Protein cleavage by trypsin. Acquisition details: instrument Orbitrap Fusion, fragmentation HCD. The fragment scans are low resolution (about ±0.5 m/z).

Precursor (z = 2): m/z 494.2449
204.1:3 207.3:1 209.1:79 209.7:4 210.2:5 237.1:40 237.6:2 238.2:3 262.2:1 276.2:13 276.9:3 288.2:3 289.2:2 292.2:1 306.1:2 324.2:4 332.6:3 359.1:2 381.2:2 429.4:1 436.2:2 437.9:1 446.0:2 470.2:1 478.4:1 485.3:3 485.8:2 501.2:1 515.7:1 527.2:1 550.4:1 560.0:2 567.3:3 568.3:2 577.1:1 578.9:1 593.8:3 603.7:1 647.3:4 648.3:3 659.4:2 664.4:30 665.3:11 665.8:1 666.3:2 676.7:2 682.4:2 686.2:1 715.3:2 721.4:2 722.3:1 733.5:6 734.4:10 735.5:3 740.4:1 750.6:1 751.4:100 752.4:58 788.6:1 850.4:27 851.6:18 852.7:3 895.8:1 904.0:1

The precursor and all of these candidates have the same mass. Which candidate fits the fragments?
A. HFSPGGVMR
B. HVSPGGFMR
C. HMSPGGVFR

Option B, HVSPGGFMR. Matched b and y fragment ions: 4 for A, 10 for B and 4 for C.

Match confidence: 99%
Fragment matches: 209.1 a(2) | 237.1 b(2) | 288.2 y(2)-H2O | 324.2 b(3) | 485.3 precursor-H2O++ | 567.3 y(5) | 647.3 y(6)-NH3 | 664.4 y(6) | 665.3 y(6) isotope | 733.5 y(7)-H2O | 734.4 y(7)-NH3 | 735.5 y(7)-NH3 isotope | 751.4 y(7) | 752.4 y(7) isotope | 850.4 y(8) | 851.6 y(8) isotope